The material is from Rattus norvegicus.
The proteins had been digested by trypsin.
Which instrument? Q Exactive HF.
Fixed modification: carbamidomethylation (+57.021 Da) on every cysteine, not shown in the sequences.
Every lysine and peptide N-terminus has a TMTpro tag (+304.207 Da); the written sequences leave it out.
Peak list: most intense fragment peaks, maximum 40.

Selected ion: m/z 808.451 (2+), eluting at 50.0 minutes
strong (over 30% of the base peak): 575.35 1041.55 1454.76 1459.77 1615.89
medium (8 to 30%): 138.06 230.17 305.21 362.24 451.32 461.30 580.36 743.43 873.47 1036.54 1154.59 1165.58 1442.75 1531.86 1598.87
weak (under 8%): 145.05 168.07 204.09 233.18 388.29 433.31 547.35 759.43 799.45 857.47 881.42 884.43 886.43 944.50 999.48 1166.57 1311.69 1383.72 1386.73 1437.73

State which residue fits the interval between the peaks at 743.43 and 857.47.
The separation is 114.04, consistent with asparagine (N) at residue mass 114.04.

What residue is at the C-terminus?
Lysine (K)

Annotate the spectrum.
precursor 1615.89; y6 1041.55; b3 575.35; y1 451.32; b2 461.30; b1 362.24; b6 873.47; y3 743.43; b8 1165.58; y2 580.36; cleaved tag 305.21; b7 1036.54; y4 857.47; a2 433.31; b5 759.43; a3 547.35; y5 944.50; precursor-18^2 799.45

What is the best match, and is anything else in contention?
GVNPSNYEK
Estimated confidence: 99%

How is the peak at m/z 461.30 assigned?
The ion b2 gives the peak at m/z 461.30; it corresponds to the first 2 residues (GV), charge 1+.

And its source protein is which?
ADP-ribosylhydrolase ARH1 (Adprh, Q02589), residues 327 to 335.

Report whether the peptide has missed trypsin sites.
No.